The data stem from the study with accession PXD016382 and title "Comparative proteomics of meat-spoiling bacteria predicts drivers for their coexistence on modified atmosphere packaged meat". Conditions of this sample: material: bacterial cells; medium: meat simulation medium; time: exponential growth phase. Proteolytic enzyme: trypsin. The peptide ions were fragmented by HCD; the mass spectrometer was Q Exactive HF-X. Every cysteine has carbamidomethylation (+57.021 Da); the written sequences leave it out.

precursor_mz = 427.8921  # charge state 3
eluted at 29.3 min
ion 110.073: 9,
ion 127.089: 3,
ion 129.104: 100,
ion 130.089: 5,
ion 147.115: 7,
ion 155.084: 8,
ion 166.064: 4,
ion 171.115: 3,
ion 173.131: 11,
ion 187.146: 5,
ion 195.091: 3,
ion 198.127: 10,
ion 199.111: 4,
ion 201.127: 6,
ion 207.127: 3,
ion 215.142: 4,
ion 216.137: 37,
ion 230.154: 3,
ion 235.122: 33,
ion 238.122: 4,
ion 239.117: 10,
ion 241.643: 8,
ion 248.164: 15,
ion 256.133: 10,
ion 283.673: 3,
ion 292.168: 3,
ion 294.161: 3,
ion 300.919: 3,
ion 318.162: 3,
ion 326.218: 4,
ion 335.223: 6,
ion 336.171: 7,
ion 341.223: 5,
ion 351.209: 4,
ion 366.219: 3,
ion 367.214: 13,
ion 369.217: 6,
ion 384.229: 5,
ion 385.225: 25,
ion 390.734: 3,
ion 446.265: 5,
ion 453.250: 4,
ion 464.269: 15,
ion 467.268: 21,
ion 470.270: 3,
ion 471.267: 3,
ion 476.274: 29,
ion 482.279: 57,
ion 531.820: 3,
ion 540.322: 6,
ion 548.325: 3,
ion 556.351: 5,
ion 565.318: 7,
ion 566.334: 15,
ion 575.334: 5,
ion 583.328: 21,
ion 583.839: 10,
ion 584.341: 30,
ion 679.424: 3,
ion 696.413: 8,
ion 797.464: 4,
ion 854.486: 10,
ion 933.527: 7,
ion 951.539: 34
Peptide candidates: {"GHVIGQDEAIDK": "90%"}
Elemental formula: C54H88N16O20
Calculated monoisotopic mass: 1280.6361 Da
Precursor mass error: +14.3 ppm
Matched intensity: 21%
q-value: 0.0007
Peak assignments:
ion 110.073: 9 "immonium H",
ion 127.089: 3 "?",
ion 129.104: 100 "y1-H2O",
ion 130.089: 5 "y1-NH3",
ion 147.115: 7 "y1",
ion 155.084: 8 "?",
ion 166.064: 4 "?",
ion 171.115: 3 "?",
ion 173.131: 11 "?",
ion 187.146: 5 "?",
ion 195.091: 3 "b2",
ion 198.127: 10 "?",
ion 199.111: 4 "?",
ion 201.127: 6 "?",
ion 207.127: 3 "?",
ion 215.142: 4 "?",
ion 216.137: 37 "?",
ion 230.154: 3 "?",
ion 235.122: 33 "?",
ion 238.122: 4 "?",
ion 239.117: 10 "?",
ion 241.643: 8 "?",
ion 248.164: 15 "?",
ion 256.133: 10 "?",
ion 283.673: 3 "?",
ion 292.168: 3 "?",
ion 294.161: 3 "b3",
ion 300.919: 3 "?",
ion 318.162: 3 "?",
ion 326.218: 4 "?",
ion 335.223: 6 "?",
ion 336.171: 7 "?",
ion 341.223: 5 "?",
ion 351.209: 4 "?",
ion 366.219: 3 "?",
ion 367.214: 13 "?",
ion 369.217: 6 "?",
ion 384.229: 5 "?",
ion 385.225: 25 "?",
ion 390.734: 3 "?",
ion 446.265: 5 "y4",
ion 453.250: 4 "?",
ion 464.269: 15 "b5",
ion 467.268: 21 "?",
ion 470.270: 3 "?",
ion 471.267: 3 "?",
ion 476.274: 29 "?",
ion 482.279: 57 "?",
ion 531.820: 3 "?",
ion 540.322: 6 "?",
ion 548.325: 3 "?",
ion 556.351: 5 "?",
ion 565.318: 7 "?",
ion 566.334: 15 "?",
ion 575.334: 5 "?",
ion 583.328: 21 "?",
ion 583.839: 10 "?",
ion 584.341: 30 "?",
ion 679.424: 3 "?",
ion 696.413: 8 "?",
ion 797.464: 4 "?",
ion 854.486: 10 "?",
ion 933.527: 7 "?",
ion 951.539: 34 "?"